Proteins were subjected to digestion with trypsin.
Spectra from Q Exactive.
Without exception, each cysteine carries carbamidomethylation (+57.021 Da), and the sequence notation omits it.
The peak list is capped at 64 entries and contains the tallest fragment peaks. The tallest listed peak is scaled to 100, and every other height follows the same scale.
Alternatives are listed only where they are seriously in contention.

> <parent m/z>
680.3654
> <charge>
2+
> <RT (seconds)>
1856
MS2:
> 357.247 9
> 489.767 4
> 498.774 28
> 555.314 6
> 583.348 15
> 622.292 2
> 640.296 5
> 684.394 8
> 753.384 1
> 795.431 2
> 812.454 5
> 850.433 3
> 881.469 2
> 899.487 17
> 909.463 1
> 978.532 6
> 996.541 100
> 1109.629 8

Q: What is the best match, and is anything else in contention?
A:
1. SYLPSQTPEPLK: near certain

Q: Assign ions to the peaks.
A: 357.247 -> y3 | 489.767 -> y9-H2O^2 | 498.774 -> y9^2 | 555.314 -> y10^2 | 583.348 -> y5 | 640.296 -> int. PSQTPE | 684.394 -> y6 | 795.431 -> y7-NH3 | 812.454 -> y7 | 881.469 -> y8-H2O | 899.487 -> y8 | 978.532 -> y9-H2O | 996.541 -> y9 | 1109.629 -> y10

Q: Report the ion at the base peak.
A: What appears at m/z 996.541 is y9, namely the last 9 residues (PSQTPEPLK), charge 1+.